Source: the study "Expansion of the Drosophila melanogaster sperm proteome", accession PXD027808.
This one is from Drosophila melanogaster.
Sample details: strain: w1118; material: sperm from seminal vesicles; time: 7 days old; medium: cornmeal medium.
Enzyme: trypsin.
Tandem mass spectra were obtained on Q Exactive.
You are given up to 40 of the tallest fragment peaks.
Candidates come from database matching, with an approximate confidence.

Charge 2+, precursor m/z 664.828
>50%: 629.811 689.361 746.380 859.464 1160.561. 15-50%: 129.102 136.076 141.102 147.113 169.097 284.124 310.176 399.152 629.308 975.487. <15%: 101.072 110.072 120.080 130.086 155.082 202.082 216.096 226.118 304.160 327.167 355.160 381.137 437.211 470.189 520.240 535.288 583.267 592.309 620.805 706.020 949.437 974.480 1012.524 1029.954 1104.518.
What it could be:
1. APGEDLGPGPGAYK	confident, 99%
Modifications: none
Molecular formula: C59H89N15O20
Bond coverage: 11 of 13
Species: Drosophila melanogaster
Observed mass: 1327.641 Da
Order taken from the database: P10-A12
Identified fragments: 129.102: y1-H2O, 130.086: y1-NH3, 136.076: Y immonium, 141.102: a2, 147.113: y1, 155.082: int(PG), 169.097: b2, 226.118: b3, 284.124: int(PGE), 310.176: y2, 327.167: a4, 355.160: b4, 399.152: int(PGED), 470.189: b5, 535.288: y5, 583.267: b6, 592.309: y6, 620.805: y13-NH3++, 629.308: y13++, 689.361: y7, 746.380: y8, 859.464: y9, 974.480: y10, 1160.561: y12